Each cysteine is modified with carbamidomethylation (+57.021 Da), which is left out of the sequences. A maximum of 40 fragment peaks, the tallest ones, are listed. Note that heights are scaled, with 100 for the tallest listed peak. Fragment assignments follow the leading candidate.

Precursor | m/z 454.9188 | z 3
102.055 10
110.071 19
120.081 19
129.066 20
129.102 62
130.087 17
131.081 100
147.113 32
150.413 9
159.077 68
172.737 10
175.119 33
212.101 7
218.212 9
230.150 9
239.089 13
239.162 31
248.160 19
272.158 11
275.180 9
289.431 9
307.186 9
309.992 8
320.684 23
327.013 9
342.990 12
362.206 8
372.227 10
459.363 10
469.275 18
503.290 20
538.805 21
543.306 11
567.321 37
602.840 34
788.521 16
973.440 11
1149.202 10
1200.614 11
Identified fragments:
147.113 y1 +K
248.160 y2 +T
788.521 y7
503.290 y9²⁺ +GC
538.805 y10²⁺ +A
567.321 y11²⁺ +G
602.840 y12²⁺ +A
159.077 b2 +SA
129.102 y1-H2O
130.087 y1-NH3
230.150 y2-H2O
212.101 b3-H2O
131.081 a2
129.066 int. AG
Leading candidate: SAAGAGCSKVLLTK (0.99)
PTMs: only the fixed ones
Formula: C57H103N17O19S
Theoretical neutral mass: 1361.7337 Da
Cleavages seen: 7 of 13
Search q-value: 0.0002
Neutral mass: 1361.735 Da
Residues whose order the peaks leave open: S1-A2, G6-C7, S8-L12

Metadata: The study covers Homo sapiens and Mus musculus. The protein sample was treated with trypsin for digestion. Instrument = Q Exactive.